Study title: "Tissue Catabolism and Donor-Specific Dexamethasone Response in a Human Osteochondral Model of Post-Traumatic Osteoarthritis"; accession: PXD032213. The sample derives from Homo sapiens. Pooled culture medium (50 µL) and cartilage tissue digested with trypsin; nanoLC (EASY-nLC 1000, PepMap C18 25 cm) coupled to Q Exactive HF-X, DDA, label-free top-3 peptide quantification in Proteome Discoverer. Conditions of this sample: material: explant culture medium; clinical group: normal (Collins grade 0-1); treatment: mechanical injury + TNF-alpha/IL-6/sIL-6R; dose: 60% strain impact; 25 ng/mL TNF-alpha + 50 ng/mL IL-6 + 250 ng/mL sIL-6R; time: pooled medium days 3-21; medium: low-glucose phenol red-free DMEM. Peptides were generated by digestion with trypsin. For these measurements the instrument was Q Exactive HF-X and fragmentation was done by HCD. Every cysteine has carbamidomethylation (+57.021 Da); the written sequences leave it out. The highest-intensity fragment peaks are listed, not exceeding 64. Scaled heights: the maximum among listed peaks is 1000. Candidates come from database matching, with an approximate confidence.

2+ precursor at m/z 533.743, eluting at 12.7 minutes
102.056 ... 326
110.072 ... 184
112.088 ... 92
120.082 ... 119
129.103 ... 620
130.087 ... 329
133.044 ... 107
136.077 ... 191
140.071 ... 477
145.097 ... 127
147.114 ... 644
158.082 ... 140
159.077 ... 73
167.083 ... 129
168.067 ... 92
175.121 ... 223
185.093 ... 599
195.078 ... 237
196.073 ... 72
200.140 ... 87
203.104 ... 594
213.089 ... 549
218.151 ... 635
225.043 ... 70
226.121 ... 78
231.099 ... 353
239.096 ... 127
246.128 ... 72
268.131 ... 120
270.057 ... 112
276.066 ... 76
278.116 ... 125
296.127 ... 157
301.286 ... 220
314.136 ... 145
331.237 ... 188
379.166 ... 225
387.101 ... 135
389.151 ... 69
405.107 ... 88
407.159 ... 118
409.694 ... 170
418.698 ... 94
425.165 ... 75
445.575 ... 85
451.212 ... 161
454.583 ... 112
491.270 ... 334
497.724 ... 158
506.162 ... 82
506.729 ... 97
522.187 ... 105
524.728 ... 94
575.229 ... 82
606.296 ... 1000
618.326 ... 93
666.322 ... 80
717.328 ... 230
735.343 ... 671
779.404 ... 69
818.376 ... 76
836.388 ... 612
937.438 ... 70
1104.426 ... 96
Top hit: ETTEDCIAK [near certain]
PTMs: only the fixed ones
Calculated mass: 1065.4648 Da
Intensity explained: 59%
Species: Homo sapiens
Cleavage: one end was not made by the enzyme
Residues whose order the peaks leave open: none
Assignments:
a1: 102.056
y1-H2O: 129.103
y1-NH3: 130.087
immonium C(cam): 133.044
y1: 147.114
y2-H2O: 200.140
a2: 203.104
b2-H2O: 213.089
y2: 218.151
b2: 231.099
int. DC: 276.066
b3-H2O: 314.136
y3: 331.237
int. DCI: 389.151
y7-H2O++: 409.694
y7++: 418.698
y4: 491.270
int. TEDC: 506.162
y5: 606.296
y6-H2O: 717.328
y6: 735.343
y7-H2O: 818.376
y7: 836.388
y8: 937.438